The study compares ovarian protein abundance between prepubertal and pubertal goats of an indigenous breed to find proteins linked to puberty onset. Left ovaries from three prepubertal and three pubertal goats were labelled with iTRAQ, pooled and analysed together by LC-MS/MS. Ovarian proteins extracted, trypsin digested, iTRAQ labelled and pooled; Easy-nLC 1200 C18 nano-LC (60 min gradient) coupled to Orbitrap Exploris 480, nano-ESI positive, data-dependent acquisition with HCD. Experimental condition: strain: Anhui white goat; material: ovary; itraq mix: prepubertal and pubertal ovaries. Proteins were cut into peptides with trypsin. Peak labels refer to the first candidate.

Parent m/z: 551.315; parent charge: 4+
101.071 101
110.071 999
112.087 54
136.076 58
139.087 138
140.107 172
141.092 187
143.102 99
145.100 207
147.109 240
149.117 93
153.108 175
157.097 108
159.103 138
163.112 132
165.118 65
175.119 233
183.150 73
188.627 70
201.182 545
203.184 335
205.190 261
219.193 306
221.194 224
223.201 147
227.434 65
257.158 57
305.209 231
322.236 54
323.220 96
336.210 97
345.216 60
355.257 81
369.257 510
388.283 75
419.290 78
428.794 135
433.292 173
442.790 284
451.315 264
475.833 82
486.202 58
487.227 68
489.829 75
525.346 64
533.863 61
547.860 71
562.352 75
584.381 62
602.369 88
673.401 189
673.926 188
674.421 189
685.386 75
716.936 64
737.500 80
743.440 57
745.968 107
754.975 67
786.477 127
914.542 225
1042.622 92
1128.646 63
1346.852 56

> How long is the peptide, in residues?
11 amino acid residues.

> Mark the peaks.
451.315: y_1
345.216: y_3^2+
737.500: b_1
369.257: b_1^2+
442.790: b_2^2+
547.860: b_4^2+
685.386: b_6^2+
336.210: y_3-H2O^2+
110.071: Imm-H
305.209: cleaved tag

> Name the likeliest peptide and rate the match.
* [iTRAQ8plex]-K[iTRAQ8plex]FPLC[Carbamidomethyl]DGSHTK[iTRAQ8plex] | near certain

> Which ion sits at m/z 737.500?
The signal at m/z 737.500 is annotated b_1: the first residue (K), charge 1+.

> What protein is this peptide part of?
Iron-binding zinc finger CDGSH type domain-containing protein (A0A452FWQ2), residues 84 to 94; number of other genes with the same peptide: 4.

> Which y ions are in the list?
y1 and y3.

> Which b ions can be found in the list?
b1, b2, b4 and b6.